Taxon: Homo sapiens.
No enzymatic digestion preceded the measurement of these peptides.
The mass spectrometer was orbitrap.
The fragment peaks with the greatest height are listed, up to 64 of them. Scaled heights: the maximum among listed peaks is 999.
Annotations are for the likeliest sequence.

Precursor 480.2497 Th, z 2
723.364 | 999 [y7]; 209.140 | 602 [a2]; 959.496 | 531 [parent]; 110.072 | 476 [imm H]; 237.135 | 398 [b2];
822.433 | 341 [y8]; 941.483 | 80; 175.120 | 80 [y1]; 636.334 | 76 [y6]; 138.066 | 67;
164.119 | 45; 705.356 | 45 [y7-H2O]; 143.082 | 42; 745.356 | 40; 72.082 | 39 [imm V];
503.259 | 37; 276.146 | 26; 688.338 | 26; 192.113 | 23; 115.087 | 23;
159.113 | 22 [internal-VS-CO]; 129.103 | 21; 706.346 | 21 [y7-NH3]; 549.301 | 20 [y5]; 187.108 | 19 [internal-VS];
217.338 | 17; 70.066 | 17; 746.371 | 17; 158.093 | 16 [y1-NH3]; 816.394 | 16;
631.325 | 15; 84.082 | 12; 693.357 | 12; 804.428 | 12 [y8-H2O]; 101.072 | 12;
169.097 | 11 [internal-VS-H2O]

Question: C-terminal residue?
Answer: R, that is, arginine.

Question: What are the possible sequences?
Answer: {"HVSSSTSVR": 0.99}

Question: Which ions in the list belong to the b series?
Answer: b2.

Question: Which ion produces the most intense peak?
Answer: The peak at m/z 723.364 is y7: the last 7 residues (SSSTSVR), charge 1+.

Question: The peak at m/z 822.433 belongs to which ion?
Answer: Identity of m/z 822.433: y8 - the last 8 residues (VSSSTSVR), charge 1+.

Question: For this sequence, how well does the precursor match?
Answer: The calculated m/z comes out at 480.2489, for an error of +1.7 ppm.